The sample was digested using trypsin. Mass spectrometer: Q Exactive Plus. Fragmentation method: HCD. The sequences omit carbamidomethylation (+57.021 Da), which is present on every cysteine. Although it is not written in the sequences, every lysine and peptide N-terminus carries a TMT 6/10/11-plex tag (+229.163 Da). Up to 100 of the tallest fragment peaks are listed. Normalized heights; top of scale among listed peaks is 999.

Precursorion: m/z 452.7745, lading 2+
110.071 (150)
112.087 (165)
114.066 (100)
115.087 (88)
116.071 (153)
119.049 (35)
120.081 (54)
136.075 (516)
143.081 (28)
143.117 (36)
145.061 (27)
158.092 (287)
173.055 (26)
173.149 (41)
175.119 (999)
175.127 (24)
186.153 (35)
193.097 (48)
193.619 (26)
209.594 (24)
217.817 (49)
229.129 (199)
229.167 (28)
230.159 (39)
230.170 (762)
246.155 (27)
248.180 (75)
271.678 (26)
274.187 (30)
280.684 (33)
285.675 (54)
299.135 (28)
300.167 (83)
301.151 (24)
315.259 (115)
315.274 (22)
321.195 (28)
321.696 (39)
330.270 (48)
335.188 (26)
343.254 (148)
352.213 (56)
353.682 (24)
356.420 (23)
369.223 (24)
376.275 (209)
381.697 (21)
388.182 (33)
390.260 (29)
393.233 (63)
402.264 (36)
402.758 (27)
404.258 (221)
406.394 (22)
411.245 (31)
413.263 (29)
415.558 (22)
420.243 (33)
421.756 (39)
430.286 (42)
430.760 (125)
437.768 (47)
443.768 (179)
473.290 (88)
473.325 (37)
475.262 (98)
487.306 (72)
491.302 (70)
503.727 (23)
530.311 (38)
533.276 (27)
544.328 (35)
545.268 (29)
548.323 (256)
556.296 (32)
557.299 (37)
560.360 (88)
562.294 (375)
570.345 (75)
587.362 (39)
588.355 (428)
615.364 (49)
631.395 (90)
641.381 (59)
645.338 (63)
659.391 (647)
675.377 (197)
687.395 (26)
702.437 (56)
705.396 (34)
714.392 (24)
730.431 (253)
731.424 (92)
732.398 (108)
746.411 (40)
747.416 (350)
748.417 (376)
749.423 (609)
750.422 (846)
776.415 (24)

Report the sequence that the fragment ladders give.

With m/z 452.7745 and charge 2+, the precursor has a neutral mass of 903.534 Da.

y ladder (C-terminus first), start = water + proton (19.018):
y1 175.119: +156.101 = R
y2 246.155: +71.036 = A
y? 475.262: +229.107 = a gap that could be Q + T
y? 562.294: +87.032 = S
The last y ion falls 342.25 short of MH+, which corresponds to L/I with the terminal +229.16

Start at 1.007 (a proton) and follow the b series from the N-terminus:
b1 343.254: +342.247 = L/I with the terminal +229.16
b2 430.286: +87.032 = S
b3 487.306: +57.020 = G
b4 588.355: +101.049 = T
b5 659.391: +71.036 = A
b6 730.431: +71.040 = A
Gap between the last b ion and the whole peptide (MH+, less water): 156.10 = R

The sequence assigned to this spectrum is LSGTAAR, and its computed mass is 903.534 Da. The ladders do not distinguish L from I.

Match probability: 0.95
Peak identities:
175.119  y1
246.155  y2
475.262  y5
562.294  y6
343.254  b1
430.286  b2
487.306  b3
588.355  b4
659.391  b5
730.431  b6
158.092  y1-NH3
229.129  y2-NH3
300.167  y3-NH3
545.268  y6-NH3
570.345  b4-H2O
641.381  b5-H2O
315.259  a1
560.360  a4
631.395  a5
702.437  a6
443.768  precursor-H2O++
301.151  internal GTAA
112.087  imm(R-NH3)
230.170  intact tag